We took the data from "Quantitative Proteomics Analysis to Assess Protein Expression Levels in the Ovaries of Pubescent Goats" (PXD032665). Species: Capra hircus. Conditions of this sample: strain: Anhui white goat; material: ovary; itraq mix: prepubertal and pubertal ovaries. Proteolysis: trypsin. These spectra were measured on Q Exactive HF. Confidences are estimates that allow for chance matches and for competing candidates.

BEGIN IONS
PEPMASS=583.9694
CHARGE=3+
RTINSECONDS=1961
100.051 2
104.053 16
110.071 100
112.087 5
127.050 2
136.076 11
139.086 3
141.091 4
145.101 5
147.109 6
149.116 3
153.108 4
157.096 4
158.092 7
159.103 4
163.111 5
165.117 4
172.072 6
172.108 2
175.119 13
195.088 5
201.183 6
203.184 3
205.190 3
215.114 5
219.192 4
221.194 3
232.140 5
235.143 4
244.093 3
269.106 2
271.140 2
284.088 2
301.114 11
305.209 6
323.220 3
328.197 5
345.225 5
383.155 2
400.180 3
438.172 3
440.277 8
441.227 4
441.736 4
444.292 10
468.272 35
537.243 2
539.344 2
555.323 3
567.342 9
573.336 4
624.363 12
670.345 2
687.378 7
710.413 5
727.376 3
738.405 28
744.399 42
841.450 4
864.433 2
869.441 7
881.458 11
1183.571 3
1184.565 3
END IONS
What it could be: {"(+304.21)-YVGNMHGNEVLGR": "99%"}
Theoretical neutral mass: 1748.8935 Da | Mass error: -4.1 ppm | Stretches of unproven order: none
Ion assignments: 104.05 is Imm-M; 110.07 is Imm-H; 112.09 is Imm-R-NH3; 136.08 is Imm-Y; 157.10 is internal-VG; 158.09 is y1-NH3; 172.07 is internal-GN; 175.12 is y1; 195.09 is internal-HG; 215.11 is y2-NH3; 232.14 is y2; 244.09 is internal-NE; 269.11 is internal-MH; 271.14 is internal-VGN; 301.11 is internal-GNE; 328.20 is y3-NH3; 345.23 is y3; 400.18 is internal-GNEV; 438.17 is internal-HGNE; 440.28 is a1; 441.23 is y8++; 444.29 is y4; 468.27 is b1; 539.34 is a2; 555.32 is y5-H2O; 567.34 is b2; 573.34 is y5; 624.36 is b3; 670.35 is y6-NH3; 687.38 is y6; 710.41 is a4; 727.38 is y7-NH3; 738.41 is b4; 744.40 is y7; 841.45 is a5; 864.43 is y8-NH3; 869.44 is b5; 881.46 is y8; 1183.57 is y11; 1184.57 is y11 isotope